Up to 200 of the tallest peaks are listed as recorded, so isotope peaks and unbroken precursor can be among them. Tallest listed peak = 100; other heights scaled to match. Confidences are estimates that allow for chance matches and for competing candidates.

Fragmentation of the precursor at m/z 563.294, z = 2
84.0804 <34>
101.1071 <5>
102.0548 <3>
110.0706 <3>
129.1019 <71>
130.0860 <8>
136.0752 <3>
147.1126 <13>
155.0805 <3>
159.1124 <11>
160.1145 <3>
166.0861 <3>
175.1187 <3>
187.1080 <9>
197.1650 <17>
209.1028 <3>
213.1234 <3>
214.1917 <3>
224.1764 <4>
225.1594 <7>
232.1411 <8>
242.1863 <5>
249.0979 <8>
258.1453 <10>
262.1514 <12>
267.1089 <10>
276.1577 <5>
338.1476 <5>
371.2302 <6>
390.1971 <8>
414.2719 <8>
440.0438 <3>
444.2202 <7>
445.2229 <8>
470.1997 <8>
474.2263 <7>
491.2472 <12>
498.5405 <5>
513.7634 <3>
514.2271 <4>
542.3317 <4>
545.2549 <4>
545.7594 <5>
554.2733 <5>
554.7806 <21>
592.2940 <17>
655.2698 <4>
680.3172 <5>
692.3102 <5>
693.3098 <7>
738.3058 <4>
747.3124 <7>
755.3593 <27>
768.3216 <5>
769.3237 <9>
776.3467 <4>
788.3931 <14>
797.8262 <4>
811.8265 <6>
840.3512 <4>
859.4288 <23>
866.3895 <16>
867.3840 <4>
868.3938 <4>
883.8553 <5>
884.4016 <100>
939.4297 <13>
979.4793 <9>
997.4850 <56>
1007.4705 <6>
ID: KIEYTTNEK - 0.99
Mods: none
Formula: C49H80N12O18
Matched intensity: 60%
Backbone bonds with an ion: 8 of 8
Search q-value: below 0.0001
Protein match: Myosin-D (Q9XYF6)
Neutral mass: 1124.573 Da
Peak assignments:
- 884.4016: y7
- 129.1019: y1-H2O
- 997.4850: y8
- 84.0804: immonium K-NH3
- 755.3593: y6
- 554.7806: parent-NH3^2+
- 592.2940: y5
- 866.3895: y7-H2O
- 147.1126: y1
- 491.2472: y4
- 258.1453: y2-H2O
- 979.4793: b8
- 390.1971: y3
- 130.0860: y1-NH3
- 474.2263: y4-NH3
- 225.1594: b2-NH3
- 371.2302: b3
- 276.1577: y2
- 242.1863: b2
- 101.1071: a1
- 224.1764: b2-H2O
- 102.0548: immonium E
- 214.1917: a2
- 136.0752: immonium Y

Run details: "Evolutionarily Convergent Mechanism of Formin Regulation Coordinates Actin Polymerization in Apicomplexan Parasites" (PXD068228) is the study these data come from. Sample origin: Toxoplasma gondii ME49. The sample: strain: ME49; extract: in-gel tryptic digest. Digestion was done with trypsin. Acquisition instrument: Orbitrap Eclipse.